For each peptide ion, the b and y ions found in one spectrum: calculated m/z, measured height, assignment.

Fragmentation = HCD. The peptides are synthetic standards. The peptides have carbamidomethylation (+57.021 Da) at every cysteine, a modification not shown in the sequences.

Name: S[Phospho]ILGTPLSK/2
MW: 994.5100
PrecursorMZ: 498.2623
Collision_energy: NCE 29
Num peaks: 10
147.113 7 y1
234.145 8 y2
281.090 12 b2
358.221 14 y7++
394.174 4 b3
444.282 31 y4
545.329 11 y5
602.351 100 y6
715.435 99 y7
828.519 5 y8

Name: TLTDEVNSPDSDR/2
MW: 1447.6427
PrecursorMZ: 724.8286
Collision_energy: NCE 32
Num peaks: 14
175.119 29 y1
215.139 52 b2
316.187 9 b3
377.178 33 y3
431.214 8 b4
492.205 6 y4
560.256 9 b5
589.258 51 y5
676.290 48 y6
790.333 100 y7
889.401 65 y8
1018.444 38 y9
1133.471 48 y10
1234.518 88 y11

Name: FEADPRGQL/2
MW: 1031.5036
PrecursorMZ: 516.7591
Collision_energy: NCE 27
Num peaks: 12
132.102 1 y1
277.118 51 b2
285.672 1 y5++
348.155 6 b3
451.212 2 b8++
463.182 8 b4
570.336 100 y5
685.363 10 y6
716.336 1 b6
756.400 52 y7
885.442 12 y8
901.416 2 b8

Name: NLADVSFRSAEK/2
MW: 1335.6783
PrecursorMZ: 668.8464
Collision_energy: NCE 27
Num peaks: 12
147.113 22 y1
228.134 67 b2
299.171 22 b3
414.198 33 b4
462.251 11 y8++
555.283 44 y10++
611.825 22 y11++
824.426 56 y7
923.495 44 y8
1038.521 78 y9
1109.559 100 y10
1190.580 22 b11